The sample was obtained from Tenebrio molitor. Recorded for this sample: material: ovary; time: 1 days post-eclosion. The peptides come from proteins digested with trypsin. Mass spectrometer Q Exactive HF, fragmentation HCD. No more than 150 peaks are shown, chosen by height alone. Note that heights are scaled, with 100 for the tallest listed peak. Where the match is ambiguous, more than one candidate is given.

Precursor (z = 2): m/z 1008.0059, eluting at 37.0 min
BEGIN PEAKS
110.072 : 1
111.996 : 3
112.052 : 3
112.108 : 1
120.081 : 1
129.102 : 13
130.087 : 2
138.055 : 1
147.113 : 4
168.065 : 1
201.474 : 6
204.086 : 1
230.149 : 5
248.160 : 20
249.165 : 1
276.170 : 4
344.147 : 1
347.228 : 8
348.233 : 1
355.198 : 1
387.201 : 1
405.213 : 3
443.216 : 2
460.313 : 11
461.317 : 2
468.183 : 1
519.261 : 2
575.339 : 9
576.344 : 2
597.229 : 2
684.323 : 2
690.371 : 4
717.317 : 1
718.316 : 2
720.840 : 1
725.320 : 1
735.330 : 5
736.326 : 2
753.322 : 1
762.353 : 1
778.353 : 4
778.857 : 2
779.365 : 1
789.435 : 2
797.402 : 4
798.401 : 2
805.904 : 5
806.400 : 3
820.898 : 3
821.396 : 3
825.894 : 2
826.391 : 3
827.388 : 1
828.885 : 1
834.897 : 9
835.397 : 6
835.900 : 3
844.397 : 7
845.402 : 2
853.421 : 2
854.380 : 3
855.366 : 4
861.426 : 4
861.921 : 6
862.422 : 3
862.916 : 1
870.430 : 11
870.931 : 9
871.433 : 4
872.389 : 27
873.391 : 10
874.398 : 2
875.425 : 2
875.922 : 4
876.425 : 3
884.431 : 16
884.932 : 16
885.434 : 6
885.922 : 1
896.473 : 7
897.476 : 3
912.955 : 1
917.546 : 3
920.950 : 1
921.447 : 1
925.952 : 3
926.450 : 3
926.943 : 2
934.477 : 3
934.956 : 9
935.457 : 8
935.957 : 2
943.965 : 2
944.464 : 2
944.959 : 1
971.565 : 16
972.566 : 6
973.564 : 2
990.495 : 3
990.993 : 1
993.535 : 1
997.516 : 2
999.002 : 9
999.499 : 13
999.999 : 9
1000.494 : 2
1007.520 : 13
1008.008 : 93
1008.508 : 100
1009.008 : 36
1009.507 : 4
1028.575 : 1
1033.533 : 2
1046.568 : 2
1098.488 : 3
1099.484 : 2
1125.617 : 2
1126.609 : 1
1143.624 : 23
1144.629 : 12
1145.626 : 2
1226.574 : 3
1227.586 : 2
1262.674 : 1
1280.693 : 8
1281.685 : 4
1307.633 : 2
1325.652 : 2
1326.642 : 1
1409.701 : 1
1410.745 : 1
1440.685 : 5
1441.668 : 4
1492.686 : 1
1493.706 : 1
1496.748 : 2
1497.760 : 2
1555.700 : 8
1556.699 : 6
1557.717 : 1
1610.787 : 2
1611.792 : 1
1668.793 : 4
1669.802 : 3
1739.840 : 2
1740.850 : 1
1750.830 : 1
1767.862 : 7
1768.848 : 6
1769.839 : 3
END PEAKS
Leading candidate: FKENSEHPEKVDDLVTK
Confidence: 99%
Mods: none; Molecular formula: C88H139N23O31; Protein: Uncharacterized protein (GEV33_006798, A0A8J6HLZ5)
Ion assignments:
ion	m/z
precursor^2 M+1	1008.508
precursor^2	1008.008
precursor^2 M+2	1009.008
b7	872.389
y10	1143.624
y2	248.160
b15^2 M+1	884.932
b15^2	884.431
y1-H2O	129.102
precursor-NH3^2	999.499
y10 M+1	1144.629
y4	460.313
y15^2	870.430
b7 M+1	873.391
y5	575.339
b16^2	934.956
precursor-H2O^2	999.002
y15^2 M+1	870.931
precursor-NH3^2 M+1	999.999
b14^2	834.897
y11	1280.693
y3	347.228
b13	1555.700
b16^2 M+1	935.457
b15	1767.862
a7	844.397
b14^2 M+1	835.397
b15^2 M+2	885.434
y15-NH3^2	861.921
b13 M+1	1556.699
b12	1440.685
y14^2	805.904
b6	735.330
y2-H2O	230.149
precursor^2 M+3	1009.507
b14	1668.793
y15-H2O^2	861.426
y1	147.113
b2	276.170
b13^2	778.353
y6	690.371
b7-NH3	855.366
y15^2 M+2	871.433
b15-NH3^2	875.922
y14^2 M+1	806.400
b14^2 M+2	835.900
b3	405.213
b7-H2O	854.380
b9	1098.488
b15-NH3^2 M+1	876.425
b16-H2O^2 M+1	926.450
b10	1226.574
b14 M+1	1669.802
b14-NH3^2	826.391
b16-H2O^2	925.952
y15-NH3^2 M+1	862.422
y16^2	934.477
precursor-NH3^2 M+2	1000.494
b16^2 M+2	935.957
y7	789.435
y13	1496.748
a7 M+1	845.402
y9	1046.568
y4 M+1	461.317
y15	1739.840
b13^2 M+1	778.857
b7 M+2	874.398
y10 M+2	1145.626
b10 M+1	1227.586
VDDL internal	443.216
y14	1610.787
b11	1325.652
y5 M+1	576.344
b14-H2O^2	825.894
b15-H2O^2	875.425
b4	519.261
PEKVDD internal	684.323
b11-H2O	1307.633
b9 M+1	1099.484
y1-NH3	130.087
y10-H2O	1125.617
y13 M+1	1497.760
DDL internal	344.147
y11-H2O	1262.674
y3 M+1	348.233
H immonium	110.072
y2 M+1	249.165
PEK internal	355.198
y14 M+1	1611.792
b6-H2O	717.317
y15 M+1	1740.850
F immonium	120.081
y15-NH3^2 M+2	862.916
b13^2 M+2	779.365
b3-H2O	387.201
NSEH internal	468.183
y9-H2O	1028.575
b12^2	720.840
b15-NH3	1750.830